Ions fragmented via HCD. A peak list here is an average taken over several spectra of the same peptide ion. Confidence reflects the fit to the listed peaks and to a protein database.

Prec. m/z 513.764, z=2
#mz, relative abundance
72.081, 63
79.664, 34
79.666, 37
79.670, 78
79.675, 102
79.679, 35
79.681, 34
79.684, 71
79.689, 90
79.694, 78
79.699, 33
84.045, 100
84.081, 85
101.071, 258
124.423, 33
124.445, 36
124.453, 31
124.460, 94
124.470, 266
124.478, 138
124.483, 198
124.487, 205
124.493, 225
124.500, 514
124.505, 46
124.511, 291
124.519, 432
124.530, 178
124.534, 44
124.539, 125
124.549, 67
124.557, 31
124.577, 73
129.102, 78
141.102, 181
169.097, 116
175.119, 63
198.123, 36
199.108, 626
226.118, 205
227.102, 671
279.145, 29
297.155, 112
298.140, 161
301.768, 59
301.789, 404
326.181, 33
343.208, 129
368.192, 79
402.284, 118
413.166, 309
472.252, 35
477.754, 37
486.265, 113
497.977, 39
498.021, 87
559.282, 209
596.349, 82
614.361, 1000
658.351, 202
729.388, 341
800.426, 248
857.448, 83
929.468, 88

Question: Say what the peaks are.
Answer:
402.284 → y3
614.361 → y5
729.388 → y6
800.426 → y7
929.468 → y8
227.102 → b2
298.140 → b3
413.166 → b4
129.102 → y1-H2O
596.349 → y5-H2O
199.108 → a2
72.081 → immonium V
84.045 → immonium E-H2O
84.081 → immonium K-NH3

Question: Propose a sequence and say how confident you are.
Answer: PEADPDRVK (confident)